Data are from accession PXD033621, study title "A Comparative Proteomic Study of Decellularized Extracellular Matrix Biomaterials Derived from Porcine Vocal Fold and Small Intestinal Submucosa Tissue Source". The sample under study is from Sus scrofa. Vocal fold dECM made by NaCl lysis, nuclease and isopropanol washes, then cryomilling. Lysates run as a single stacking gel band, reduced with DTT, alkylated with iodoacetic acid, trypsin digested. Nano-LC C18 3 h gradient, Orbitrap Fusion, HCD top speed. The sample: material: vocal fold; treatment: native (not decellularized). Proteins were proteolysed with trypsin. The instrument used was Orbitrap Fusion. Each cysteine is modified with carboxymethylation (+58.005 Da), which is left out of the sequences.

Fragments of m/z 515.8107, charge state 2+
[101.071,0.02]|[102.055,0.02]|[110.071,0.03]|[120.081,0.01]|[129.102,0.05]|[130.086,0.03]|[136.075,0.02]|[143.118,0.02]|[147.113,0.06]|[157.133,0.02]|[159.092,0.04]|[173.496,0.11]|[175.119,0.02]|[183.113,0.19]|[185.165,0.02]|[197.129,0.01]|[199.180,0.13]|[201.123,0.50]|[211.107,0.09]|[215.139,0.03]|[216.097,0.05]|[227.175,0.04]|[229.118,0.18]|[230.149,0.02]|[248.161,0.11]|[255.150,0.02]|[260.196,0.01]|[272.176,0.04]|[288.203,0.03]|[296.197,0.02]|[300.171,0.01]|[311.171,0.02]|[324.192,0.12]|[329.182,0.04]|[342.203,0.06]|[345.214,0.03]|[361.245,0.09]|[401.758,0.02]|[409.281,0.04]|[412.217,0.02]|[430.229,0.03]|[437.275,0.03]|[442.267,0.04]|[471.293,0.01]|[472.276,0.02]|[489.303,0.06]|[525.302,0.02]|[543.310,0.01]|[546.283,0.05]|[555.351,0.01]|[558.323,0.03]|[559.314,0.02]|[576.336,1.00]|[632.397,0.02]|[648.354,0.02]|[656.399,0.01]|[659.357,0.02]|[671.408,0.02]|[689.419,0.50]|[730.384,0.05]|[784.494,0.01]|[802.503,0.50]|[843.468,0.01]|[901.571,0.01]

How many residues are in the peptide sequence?
Residues: 9.

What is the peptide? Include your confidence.
EVLISQLTK
Estimated confidence: 0.99

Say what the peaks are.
[(101.07, "Imm-Q"), (102.06, "a1"), (129.10, "y1-H2O"), (130.09, "y1-NH3"), (147.11, "y1"), (197.13, "internal LT-H2O"), (199.18, "internal LI-CO"), (201.12, "a2"), (211.11, "b2-H2O"), (215.14, "internal LT"), (216.10, "internal SQ"), (227.18, "internal LI"), (229.12, "b2"), (230.15, "y2-H2O"), (248.16, "y2"), (311.17, "internal ISQ-H2O"), (324.19, "b3-H2O"), (329.18, "internal ISQ"), (342.20, "b3"), (345.21, "y6 2+"), (361.25, "y3"), (401.76, "y7 2+"), (430.23, "internal SQLT"), (437.28, "b4-H2O"), (442.27, "internal LISQ"), (471.29, "y4-H2O"), (472.28, "y4-NH3"), (489.30, "y4"), (558.32, "y5-H2O"), (559.31, "y5-NH3"), (576.34, "y5"), (671.41, "y6-H2O"), (689.42, "y6"), (784.49, "y7-H2O"), (802.50, "y7"), (901.57, "y8")]

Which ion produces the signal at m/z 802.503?
m/z: 802.503 | Ion: y7 | Description: the last 7 residues (LISQLTK), charge 1+

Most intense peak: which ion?
The ion observed at m/z 576.336 is y5. It represents the last 5 residues (SQLTK), charge 1+.